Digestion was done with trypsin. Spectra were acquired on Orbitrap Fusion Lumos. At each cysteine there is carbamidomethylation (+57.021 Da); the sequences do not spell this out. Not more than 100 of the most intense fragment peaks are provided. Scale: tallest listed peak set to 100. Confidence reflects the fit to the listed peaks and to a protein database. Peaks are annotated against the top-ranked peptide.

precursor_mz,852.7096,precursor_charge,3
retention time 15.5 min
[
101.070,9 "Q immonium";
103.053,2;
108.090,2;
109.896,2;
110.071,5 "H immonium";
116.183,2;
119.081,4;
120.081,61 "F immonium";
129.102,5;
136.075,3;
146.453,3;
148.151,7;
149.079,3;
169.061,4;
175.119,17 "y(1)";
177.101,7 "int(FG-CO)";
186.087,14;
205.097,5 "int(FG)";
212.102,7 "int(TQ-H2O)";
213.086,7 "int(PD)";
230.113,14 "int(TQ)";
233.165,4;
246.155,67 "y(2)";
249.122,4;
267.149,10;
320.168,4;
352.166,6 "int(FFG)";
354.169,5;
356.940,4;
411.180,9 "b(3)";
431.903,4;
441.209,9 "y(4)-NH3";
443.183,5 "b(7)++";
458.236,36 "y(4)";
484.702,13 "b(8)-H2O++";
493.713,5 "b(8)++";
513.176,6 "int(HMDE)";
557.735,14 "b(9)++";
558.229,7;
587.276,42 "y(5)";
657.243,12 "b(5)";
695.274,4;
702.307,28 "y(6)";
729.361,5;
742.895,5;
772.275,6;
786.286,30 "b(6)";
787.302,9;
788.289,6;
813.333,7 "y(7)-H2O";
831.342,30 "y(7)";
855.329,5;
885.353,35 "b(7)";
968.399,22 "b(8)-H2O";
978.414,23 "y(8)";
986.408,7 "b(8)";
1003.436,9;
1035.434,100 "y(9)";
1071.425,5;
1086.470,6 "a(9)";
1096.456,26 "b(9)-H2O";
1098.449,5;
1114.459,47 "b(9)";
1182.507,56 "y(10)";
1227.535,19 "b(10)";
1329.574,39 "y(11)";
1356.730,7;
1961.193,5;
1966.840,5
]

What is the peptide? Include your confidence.
ICHMDEVTQIFFGFEDEPDAR
Reliability: 0.99